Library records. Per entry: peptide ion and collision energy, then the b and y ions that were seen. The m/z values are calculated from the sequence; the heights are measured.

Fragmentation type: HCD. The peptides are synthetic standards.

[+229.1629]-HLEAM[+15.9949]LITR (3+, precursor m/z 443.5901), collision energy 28
175.119 / 14% y1
184.118 / 7% b1++
195.129 / 1% y3++
240.660 / 12% b2++
251.671 / 2% y4++
276.167 / 29% y2
305.182 / 77% b3++
325.189 / 6% y5++
340.700 / 90% b4++
360.707 / 5% y6++
367.229 / 100% b1
389.251 / 66% y3
414.218 / 51% b5++
470.760 / 4% b6++
480.313 / 31% b2
502.335 / 70% y4
609.356 / 26% b3
649.370 / 14% y5
680.393 / 20% b4
720.407 / 17% y6
827.428 / 5% b5
849.450 / 4% y7
940.512 / 1% b6

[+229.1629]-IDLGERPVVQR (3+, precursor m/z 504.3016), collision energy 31
175.119 / 9% y1
299.687 / 5% y5++
343.254 / 2% b1
377.738 / 6% y6++
402.246 / 3% y3
457.269 / 18% b6++
458.281 / 49% b2
501.314 / 2% y4
527.312 / 100% y9++
555.329 / 7% b8++
571.365 / 4% b3
584.825 / 4% y10++
598.367 / 24% y5
604.864 / 12% b9++
628.387 / 6% b4
668.893 / 17% b10++
757.429 / 4% b5

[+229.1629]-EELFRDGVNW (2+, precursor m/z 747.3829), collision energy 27
205.097 / 9% y1
319.140 / 24% y2
359.213 / 30% b1
452.758 / 15% b5++
488.255 / 30% b2
510.272 / 100% b6++
538.782 / 6% b7++
588.317 / 17% b8++
601.339 / 18% b3
645.338 / 97% b9++
893.426 / 16% y7
1006.510 / 32% y8
1019.536 / 11% b6
1135.553 / 31% y9
1175.626 / 9% b8
1289.669 / 8% b9

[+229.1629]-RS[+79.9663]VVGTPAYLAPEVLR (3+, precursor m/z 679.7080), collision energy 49
175.119 / 100% y1
193.639 / 40% b1++
194.139 / 6% y3++
277.138 / 94% b2++
288.203 / 16% y2
307.187 / 11% y5++
326.673 / 5% b3++
376.207 / 13% b4++
386.271 / 27% b1
387.271 / 46% y3
404.718 / 15% b5++
503.768 / 3% b7++
516.314 / 17% y4
539.286 / 7% b8++
613.367 / 43% y5
620.818 / 1% b9++
684.404 / 35% y6
797.488 / 17% y7
960.551 / 10% y8
1031.588 / 6% y9
1128.641 / 6% y10

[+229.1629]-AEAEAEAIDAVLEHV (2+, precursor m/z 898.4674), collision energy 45
255.145 / 70% y2
301.207 / 25% b1
384.188 / 6% y3
430.250 / 47% b2
497.272 / 2% y4
501.287 / 32% b3
630.330 / 90% b4
701.367 / 69% b5
830.409 / 100% b6
901.446 / 71% b7
1014.531 / 8% b8
1129.557 / 34% b9
1200.595 / 8% b10
1299.663 / 1% b11

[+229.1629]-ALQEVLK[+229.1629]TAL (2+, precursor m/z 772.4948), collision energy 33
301.207 / 42% b1
414.291 / 43% b2
542.350 / 30% b3
620.905 / 100% b7++
661.445 / 28% y4
671.429 / 89% b8++
706.948 / 100% b9++
770.461 / 31% b5
774.529 / 33% y5
873.597 / 24% y6
883.545 / 24% b6
1002.640 / 18% y7
1130.698 / 29% y8
1243.782 / 22% y9